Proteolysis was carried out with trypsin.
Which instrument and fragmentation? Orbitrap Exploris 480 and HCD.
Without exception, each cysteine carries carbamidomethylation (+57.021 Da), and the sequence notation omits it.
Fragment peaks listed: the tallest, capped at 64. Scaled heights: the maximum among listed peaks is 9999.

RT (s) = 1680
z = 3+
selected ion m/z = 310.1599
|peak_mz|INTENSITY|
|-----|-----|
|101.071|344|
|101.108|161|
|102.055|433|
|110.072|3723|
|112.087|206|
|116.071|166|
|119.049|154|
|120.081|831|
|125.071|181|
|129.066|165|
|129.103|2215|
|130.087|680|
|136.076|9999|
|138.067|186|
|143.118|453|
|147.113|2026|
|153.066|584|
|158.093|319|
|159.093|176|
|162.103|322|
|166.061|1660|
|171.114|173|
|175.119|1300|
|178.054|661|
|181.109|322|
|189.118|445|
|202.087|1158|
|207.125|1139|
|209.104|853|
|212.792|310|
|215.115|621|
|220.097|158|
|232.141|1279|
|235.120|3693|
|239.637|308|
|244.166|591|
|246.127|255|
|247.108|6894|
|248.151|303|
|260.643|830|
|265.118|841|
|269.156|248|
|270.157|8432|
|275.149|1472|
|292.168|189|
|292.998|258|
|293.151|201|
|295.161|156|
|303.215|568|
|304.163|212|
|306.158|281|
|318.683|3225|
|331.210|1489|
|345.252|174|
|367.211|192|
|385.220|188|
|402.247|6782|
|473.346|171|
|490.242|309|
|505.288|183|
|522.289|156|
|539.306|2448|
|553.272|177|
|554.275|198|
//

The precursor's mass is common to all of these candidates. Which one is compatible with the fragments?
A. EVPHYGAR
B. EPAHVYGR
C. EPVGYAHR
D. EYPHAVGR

Choice D (EYPHAVGR).

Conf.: secure, 99%
Assignments: 102.06 -> a1; 110.07 -> imm(H); 112.09 -> imm(R-NH3); 136.08 -> imm(Y); 143.12 -> AV-CO internal; 158.09 -> y1-NH3; 171.11 -> AV internal; 175.12 -> y1; 181.11 -> HA-CO internal; 207.13 -> PH-CO internal; 209.10 -> HA internal; 212.79 -> y6+++; 215.12 -> y2-NH3; 232.14 -> y2; 235.12 -> PH internal; 265.12 -> a2; 270.16 -> y5++; 306.16 -> PHA internal; 318.68 -> y6++; 331.21 -> y3; 385.22 -> y4-NH3; 402.25 -> y4; 539.31 -> y5